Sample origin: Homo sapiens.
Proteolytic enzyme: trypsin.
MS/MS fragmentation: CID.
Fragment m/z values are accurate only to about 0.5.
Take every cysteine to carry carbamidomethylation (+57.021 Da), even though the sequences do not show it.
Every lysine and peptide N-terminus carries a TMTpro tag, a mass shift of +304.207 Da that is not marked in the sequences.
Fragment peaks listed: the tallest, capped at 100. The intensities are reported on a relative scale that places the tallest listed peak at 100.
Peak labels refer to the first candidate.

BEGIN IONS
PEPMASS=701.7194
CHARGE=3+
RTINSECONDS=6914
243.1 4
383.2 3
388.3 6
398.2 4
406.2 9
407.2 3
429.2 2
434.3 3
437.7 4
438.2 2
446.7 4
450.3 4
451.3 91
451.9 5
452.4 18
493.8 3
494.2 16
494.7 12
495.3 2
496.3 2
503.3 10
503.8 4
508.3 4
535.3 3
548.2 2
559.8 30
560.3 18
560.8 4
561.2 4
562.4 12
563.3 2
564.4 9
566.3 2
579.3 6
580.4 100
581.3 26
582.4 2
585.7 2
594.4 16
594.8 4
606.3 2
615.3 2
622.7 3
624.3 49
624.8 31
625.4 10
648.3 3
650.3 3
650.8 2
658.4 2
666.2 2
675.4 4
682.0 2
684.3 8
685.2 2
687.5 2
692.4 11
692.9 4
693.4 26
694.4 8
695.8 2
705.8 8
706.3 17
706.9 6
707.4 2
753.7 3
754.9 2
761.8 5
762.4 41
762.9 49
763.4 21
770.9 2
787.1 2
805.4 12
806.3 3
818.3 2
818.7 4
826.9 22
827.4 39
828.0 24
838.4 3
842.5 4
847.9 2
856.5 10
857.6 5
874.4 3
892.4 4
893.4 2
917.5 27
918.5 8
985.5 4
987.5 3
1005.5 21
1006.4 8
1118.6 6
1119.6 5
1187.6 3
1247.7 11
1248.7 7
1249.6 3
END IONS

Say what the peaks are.
ion	m/z
y1	451.3
y2	580.4
y3	693.4
y4	856.5
y5	985.5
y7++	606.3
b4	805.4
b5	892.4
b6	1005.5
b6++	503.3
b7	1118.6
b7++	559.8
b8	1247.7
b8++	624.3
b9++	706.3
b10++	762.9
y2-H2O	562.4
y3-H2O	675.4
b5-H2O	874.4
b6-H2O	987.5
b6-H2O++	494.2
a1	406.2
y2-H2O 13C	563.3
y2 13C	581.3
y3 13C	694.4
b4 13C	806.3
y4 13C	857.6
b5 13C	893.4
b6 13C	1006.4
b7 13C	1119.6
b8 13C	1248.7

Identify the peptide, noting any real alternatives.
ENEQSLLEYLEK (99%)

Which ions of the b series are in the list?
b4, b5, b6, b7, b8, b9 and b10.

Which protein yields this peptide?
DNA mismatch repair protein Msh6 (MSH6, P52701), residues 946 to 957.